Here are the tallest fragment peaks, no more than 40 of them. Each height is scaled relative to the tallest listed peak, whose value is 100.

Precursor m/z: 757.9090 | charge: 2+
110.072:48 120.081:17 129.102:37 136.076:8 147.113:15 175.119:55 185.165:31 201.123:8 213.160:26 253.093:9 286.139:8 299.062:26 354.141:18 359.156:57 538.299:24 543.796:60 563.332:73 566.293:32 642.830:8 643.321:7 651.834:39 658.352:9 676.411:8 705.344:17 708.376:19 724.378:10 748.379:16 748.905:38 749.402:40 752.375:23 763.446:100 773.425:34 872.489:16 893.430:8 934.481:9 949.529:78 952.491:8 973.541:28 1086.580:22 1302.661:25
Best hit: VLTDHWSIPYKR
Conf.: 99%
Also possible: -
Modifications: none
Theoretical neutral mass: 1513.8041 Da
Precursor mass error: -0.5 ppm
Matched intensity: 74%
Bond coverage: 8 of 11
Taxon: Homo sapiens
Observed mass: 1513.803 Da
Labelled peaks: 110.072 [H immonium]; 136.076 [Y immonium]; 175.119 [y1]; 185.165 [a2]; 201.123 [internal-SI]; 213.160 [b2]; 253.093 [internal-DH]; 354.141 [internal-TDH]; 538.299 [a5]; 543.796 [y8²⁺]; 563.332 [y4]; 566.293 [b5]; 642.830 [y10-H2O²⁺]; 643.321 [y10-NH3²⁺]; 651.834 [y10²⁺]; 676.411 [y5]; 708.376 [y11²⁺]; 724.378 [a6]; 748.905 [precursor-H2O²⁺]; 749.402 [precursor-NH3²⁺]; 752.375 [b6]; 763.446 [y6]; 934.481 [b8-H2O]; 949.529 [y7]; 952.491 [b8]; 1086.580 [y8]; 1302.661 [y10]

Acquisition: Source organism: Homo sapiens. The sample: run type: fraction series; strain: MHCC97H; material: cells; health: hepatocellular carcinoma; method: Q Exactive, data-dependent LC-MS/MS; fraction: fraction 14. Peptide fragmentation: HCD.